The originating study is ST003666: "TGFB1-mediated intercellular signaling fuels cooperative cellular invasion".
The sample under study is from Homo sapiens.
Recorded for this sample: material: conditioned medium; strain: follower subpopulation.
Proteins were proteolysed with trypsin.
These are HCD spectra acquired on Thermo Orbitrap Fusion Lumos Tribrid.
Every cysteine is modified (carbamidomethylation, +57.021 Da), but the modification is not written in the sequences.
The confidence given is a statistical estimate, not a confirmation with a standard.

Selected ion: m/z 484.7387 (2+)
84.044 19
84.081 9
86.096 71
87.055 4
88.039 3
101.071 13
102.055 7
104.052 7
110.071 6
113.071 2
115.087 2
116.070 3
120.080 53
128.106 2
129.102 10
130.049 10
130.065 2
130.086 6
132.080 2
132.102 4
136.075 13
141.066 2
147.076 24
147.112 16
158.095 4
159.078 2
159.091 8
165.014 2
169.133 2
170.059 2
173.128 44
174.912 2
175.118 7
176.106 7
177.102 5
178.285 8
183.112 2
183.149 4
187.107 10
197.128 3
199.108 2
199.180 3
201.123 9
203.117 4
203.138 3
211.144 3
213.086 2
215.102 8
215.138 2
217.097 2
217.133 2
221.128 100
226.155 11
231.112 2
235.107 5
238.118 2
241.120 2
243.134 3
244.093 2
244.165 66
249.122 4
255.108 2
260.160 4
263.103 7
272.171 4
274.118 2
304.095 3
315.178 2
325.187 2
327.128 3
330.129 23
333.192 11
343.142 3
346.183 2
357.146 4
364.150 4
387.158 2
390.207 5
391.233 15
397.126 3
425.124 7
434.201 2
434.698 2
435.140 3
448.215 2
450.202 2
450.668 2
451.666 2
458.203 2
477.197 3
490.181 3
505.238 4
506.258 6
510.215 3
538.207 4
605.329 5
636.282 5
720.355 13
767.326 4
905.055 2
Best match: TFDVDFPK (high, 99%)
Elemental formula: C46H65N9O14
Monoisotopic mass: 967.4651 Da
Error: -2.3 ppm
Explained intensity: 43%
Bonds covered: 6 of 7
Protein match: DnaJ homolog subfamily B member 11 (DNAJB11, Q9UBS4)
Residues: 321-328
Organism: Homo sapiens
Order taken from the database: T1-F2
Ions assigned: 84.081 = imm. K-NH3, 88.039 = imm. D, 120.080 = imm. F, 129.102 = y_1-H2O, 130.086 = y_1-NH3, 147.112 = y_1, 221.128 = a_2, 226.155 = y_2-H2O, 231.112 = b_2-H2O, 244.165 = y_2, 249.122 = b_2, 330.129 = internal DVD, 364.150 = b_3, 391.233 = y_3, 477.197 = internal FDVD, 506.258 = y_4, 605.329 = y_5, 720.355 = y_6